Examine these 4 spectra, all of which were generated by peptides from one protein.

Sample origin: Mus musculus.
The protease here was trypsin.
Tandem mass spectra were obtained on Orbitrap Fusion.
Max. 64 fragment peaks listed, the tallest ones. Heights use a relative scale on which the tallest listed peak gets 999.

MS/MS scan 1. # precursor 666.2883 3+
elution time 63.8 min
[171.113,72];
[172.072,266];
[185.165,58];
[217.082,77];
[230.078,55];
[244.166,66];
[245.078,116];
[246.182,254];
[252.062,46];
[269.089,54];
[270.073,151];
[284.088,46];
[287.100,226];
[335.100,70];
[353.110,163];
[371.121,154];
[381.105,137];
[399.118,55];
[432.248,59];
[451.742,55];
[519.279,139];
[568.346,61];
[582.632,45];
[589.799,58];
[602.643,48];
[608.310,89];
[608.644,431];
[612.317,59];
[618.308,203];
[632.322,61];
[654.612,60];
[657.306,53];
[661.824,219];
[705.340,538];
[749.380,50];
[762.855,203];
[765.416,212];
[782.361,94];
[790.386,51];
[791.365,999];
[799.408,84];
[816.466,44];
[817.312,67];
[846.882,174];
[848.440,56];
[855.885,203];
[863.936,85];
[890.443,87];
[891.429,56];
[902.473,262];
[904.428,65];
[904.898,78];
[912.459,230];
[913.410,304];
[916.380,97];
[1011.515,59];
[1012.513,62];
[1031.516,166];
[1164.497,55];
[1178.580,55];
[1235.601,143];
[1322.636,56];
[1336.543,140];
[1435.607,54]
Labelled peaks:
y2: 246.182
y4: 432.248
y5: 519.279
y7: 765.416
y8: 902.473
y8++: 451.742
y9: 1031.516
y10: 1178.580
y10++: 589.799
y11: 1235.601
y11++: 618.308
y12: 1322.636
y12++: 661.824
y13++: 705.340
y14++: 762.855
y15++: 791.365
y16++: 855.885
b2: 172.072
b3: 287.100
y15-H2O++: 782.361
y16-H2O++: 846.882
b3-H2O: 269.089
b3-NH3: 270.073
b4-NH3: 399.118
internal DE-CO: 217.082
internal ND: 230.078
internal DE: 245.078
First choice: GNDEGDSSGFEHVFSGEVK, 99%

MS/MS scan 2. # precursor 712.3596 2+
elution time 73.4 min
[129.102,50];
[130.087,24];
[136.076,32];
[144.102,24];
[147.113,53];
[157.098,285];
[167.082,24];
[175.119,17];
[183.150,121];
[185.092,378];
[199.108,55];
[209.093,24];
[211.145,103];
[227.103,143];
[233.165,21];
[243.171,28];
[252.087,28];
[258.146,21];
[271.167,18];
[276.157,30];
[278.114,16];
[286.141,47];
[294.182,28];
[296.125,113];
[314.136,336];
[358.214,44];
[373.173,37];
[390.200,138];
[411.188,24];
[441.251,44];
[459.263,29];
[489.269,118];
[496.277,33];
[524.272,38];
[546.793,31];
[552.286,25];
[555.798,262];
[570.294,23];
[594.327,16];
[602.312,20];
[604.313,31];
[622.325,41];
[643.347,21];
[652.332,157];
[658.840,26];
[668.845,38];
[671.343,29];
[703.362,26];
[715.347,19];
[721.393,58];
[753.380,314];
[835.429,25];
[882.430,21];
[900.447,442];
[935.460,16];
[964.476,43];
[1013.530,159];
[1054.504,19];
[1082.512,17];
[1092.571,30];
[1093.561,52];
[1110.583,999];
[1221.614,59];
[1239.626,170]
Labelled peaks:
y1: 147.113
y2: 276.157
y3: 390.200
y4: 489.269
y5: 652.332
y6: 753.380
y7: 900.447
y8: 1013.530
y9: 1110.583
y9++: 555.798
y10: 1239.626
y11++: 668.845
b2: 185.092
b3: 314.136
b4: 411.188
b5: 524.272
b6: 671.343
b8: 935.460
y1-H2O: 129.102
y1-NH3: 130.087
y2-H2O: 258.146
y3-NH3: 373.173
y7-H2O: 882.430
y9-H2O: 1092.571
y9-NH3: 1093.561
y9-H2O++: 546.793
y10-H2O: 1221.614
b2-H2O: 167.082
b3-H2O: 296.125
a2: 157.098
a3: 286.141
a5: 496.277
a6: 643.347
parent-H2O++: 703.362
internal PL-CO: 183.150
internal PE-CO: 199.108
internal PE-H2O: 209.093
internal PL: 211.145
internal PE: 227.103
internal PLF: 358.214
internal PLFT: 459.263
internal PLFTY: 622.325
internal PLFTYV: 721.393
Y immonium: 136.076
First choice: SPEPLFTYVNEK, 99%

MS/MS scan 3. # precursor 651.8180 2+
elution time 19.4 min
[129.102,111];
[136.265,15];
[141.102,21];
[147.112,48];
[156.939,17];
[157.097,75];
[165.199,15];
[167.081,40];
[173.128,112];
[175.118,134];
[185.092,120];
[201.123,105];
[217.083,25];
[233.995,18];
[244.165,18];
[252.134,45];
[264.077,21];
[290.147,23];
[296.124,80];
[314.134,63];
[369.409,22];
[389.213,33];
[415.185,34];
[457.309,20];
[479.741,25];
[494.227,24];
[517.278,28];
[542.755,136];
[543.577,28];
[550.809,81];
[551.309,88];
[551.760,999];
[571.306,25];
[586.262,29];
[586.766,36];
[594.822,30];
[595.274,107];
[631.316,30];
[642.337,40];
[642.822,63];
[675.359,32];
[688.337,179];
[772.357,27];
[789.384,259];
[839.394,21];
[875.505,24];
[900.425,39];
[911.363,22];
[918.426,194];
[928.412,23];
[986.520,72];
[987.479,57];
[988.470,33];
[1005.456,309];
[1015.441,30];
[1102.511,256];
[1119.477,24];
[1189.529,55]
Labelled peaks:
y1: 175.118
y2: 290.147
y3: 389.213
y4: 517.278
y5: 631.316
y6: 688.337
y7: 789.384
y8: 918.426
y9: 1005.456
y10: 1102.511
y10++: 551.760
y11++: 595.274
b2: 201.123
y7-NH3: 772.357
y8-H2O: 900.425
y9-H2O++: 494.227
y10-H2O++: 542.755
y11-NH3++: 586.766
a2: 173.128
internal SP-CO: 157.097
internal SP-H2O: 167.081
internal SP: 185.092
internal SE: 217.083
internal PSE-H2O: 296.124
internal PSE: 314.134
internal PSET: 415.185
First choice: ISPSETGNQVDR, 99%

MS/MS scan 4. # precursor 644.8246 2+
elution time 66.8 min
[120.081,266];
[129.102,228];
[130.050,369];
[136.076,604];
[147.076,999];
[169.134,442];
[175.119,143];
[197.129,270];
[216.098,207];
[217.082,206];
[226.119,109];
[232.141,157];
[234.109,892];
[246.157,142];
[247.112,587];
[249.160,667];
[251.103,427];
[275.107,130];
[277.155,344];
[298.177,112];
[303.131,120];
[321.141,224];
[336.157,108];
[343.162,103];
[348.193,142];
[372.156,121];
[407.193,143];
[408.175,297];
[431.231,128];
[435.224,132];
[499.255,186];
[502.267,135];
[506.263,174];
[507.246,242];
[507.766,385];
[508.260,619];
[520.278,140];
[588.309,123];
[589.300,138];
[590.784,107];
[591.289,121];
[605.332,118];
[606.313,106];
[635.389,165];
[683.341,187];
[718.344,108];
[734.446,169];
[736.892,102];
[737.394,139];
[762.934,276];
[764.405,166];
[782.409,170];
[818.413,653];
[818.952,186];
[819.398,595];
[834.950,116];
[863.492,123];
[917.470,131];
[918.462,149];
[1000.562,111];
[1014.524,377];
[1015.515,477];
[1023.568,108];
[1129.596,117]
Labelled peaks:
y1: 147.076
y2: 234.109
y3: 321.141
y4: 408.175
y5: 507.246
y6: 606.313
b2: 277.155
b3: 348.193
b5: 520.278
b6: 683.341
b7: 782.409
y1-NH3: 130.050
y2-H2O: 216.098
y2-NH3: 217.082
y3-H2O: 303.131
b4-H2O: 431.231
b5-H2O: 502.267
b7-H2O: 764.405
a2: 249.160
internal TAY: 336.157
internal ATAY: 407.193
internal TAYV: 435.224
Y immonium: 136.076
First choice: YIATAYVVSSSQ, 99%

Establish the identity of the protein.
Uridylate-specific endoribonuclease (Endou, Q3V188).

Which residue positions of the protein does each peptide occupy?
ISPSETGNQVDR (170-181), SPEPLFTYVNEK (182-193), GNDEGDSSGFEHVFSGEVK (275-293), YIATAYVVSSSQ (401-412).

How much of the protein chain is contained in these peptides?
Coverage = 55/412 residues = 13%.